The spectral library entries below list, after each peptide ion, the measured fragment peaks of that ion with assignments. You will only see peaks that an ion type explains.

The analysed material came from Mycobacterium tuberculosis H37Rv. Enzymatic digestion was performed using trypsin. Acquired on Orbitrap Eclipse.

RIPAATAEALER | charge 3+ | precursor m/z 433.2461
158.092 = 13.58 (y1-NH3); 175.119 = 85.36 (y1); 270.192 = 31.59 (b2); 296.681 = 18.63 (b6-H2O²⁺); 304.163 = 30.00 (y2); 332.201 = 13.85 (b7-H2O²⁺); 410.289 = 14.37 (a4); 417.245 = 40.00 (y3); 438.282 = 70.26 (b4); 481.325 = 47.19 (a5);
488.283 = 100.00 (y4); 509.319 = 80.73 (b5); 592.355 = 52.21 (b6-H2O); 599.316 = 25.49 (y5-H2O); 610.368 = 39.61 (b6); 617.325 = 83.70 (y5); 653.410 = 19.34 (a7); 681.403 = 22.98 (b7); 688.362 = 55.99 (y6); 810.440 = 12.43 (b8)
ID confidence: 99%

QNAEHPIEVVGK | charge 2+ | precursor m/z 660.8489
110.071 = 18.44 (immonium H); 129.102 = 25.54 (y1-H2O); 130.086 = 12.82 (y1-NH3); 147.113 = 21.72 (y1); 186.124 = 19.52 (y2-H2O); 187.108 = 7.27 (y2-NH3); 204.135 = 89.50 (y2); 225.098 = 9.05 (b2-H2O); 226.083 = 15.08 (b2-NH3); 243.109 = 14.78 (b2);
297.120 = 12.55 (b3-NH3); 303.204 = 45.97 (y3); 314.147 = 8.98 (b3); 340.188 = 19.20 (int(PIE)); 402.273 = 17.50 (y4); 425.179 = 17.43 (b4-H2O); 439.257 = 25.61 (int(PIEV)); 443.189 = 7.15 (b4); 451.213 = 26.42 (b8-H2O²⁺); 460.219 = 9.26 (b8²⁺);
500.748 = 18.70 (b9-H2O²⁺); 531.315 = 15.01 (y5); 538.326 = 13.13 (int(PIEVV)); 552.252 = 6.81 (a5); 562.239 = 21.11 (b5-H2O); 563.224 = 50.15 (b5-NH3); 580.250 = 19.46 (b5); 596.823 = 11.41 (y11²⁺); 651.845 = 54.49 (p-H2O²⁺); 652.341 = 100.00 (p-NH3²⁺);
741.452 = 99.02 (y7); 773.361 = 14.51 (b7-NH3); 860.500 = 10.66 (y8-H2O); 878.510 = 27.86 (y8); 901.417 = 12.93 (b8-H2O); 902.403 = 46.61 (b8-NH3); 919.427 = 17.43 (b8); 1000.485 = 14.06 (b9-H2O); 1001.472 = 50.88 (b9-NH3); 1007.552 = 10.13 (y9);
1018.494 = 19.95 (b9); 1078.590 = 18.36 (y10); 1099.554 = 10.58 (b10-H2O); 1100.540 = 25.32 (b10-NH3); 1117.561 = 10.61 (b10); 1157.555 = 7.97 (b11-NH3)
ID confidence: 99%

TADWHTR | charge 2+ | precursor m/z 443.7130
110.071 = 31.95 (immonium H); 145.097 = 82.50 (a2); 158.092 = 8.21 (y1-NH3); 159.092 = 23.81 (immonium W); 173.092 = 26.42 (b2); 175.119 = 54.95 (y1); 258.155 = 13.43 (y2-H2O); 276.167 = 29.98 (y2); 288.119 = 13.65 (b3); 291.644 = 18.09 (y4-NH3²⁺);
300.156 = 19.23 (y4²⁺); 324.149 = 8.29 (int(WH)); 357.671 = 18.31 (y5²⁺); 393.188 = 21.32 (y6²⁺); 396.198 = 8.80 (y3-NH3); 413.226 = 49.17 (y3); 599.307 = 79.44 (y4); 714.333 = 100.00 (y5); 785.372 = 14.67 (y6)
ID confidence: 99%